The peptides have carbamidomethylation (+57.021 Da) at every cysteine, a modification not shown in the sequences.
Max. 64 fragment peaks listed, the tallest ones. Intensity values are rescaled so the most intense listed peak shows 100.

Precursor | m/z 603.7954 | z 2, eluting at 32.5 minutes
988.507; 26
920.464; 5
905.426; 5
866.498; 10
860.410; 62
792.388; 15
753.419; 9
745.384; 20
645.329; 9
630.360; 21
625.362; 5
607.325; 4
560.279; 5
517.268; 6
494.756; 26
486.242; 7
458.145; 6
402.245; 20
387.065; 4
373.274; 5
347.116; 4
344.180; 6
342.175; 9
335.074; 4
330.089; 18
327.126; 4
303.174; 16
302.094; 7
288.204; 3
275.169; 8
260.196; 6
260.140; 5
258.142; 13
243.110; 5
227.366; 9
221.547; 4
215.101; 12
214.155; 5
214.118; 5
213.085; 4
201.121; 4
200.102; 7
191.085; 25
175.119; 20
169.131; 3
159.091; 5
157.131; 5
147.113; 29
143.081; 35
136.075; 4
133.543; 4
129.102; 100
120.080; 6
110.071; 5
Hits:
* SMKDDLDNIR (confidence 99%)
Modified residues: none
Calculated mass: 1205.5710 Da
Matched intensity: 36%
Protein: Integrin beta-5 (ITGB5, P18084)
Organism: Homo sapiens
Observed mass: 1205.576 Da
Cleavage: one end was not made by the enzyme
Stretches of unproven order: none
Peak identities:
- 175.119: y1
- 191.085: a2
- 288.204: y2
- 402.245: y3
- 486.242: y8-NH3++
- 494.756: y8++
- 517.268: y4
- 560.279: y9++
- 630.360: y5
- 745.384: y6
- 860.410: y7
- 988.507: y8

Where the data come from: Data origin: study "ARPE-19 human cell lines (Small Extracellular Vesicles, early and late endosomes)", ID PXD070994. The sample derives from Homo sapiens. Conditions of this sample: strain: ARPE-19; material: late endosomes; genotype: wild type. Digestion was done with trypsin. Note that the instrument was Q Exactive HF.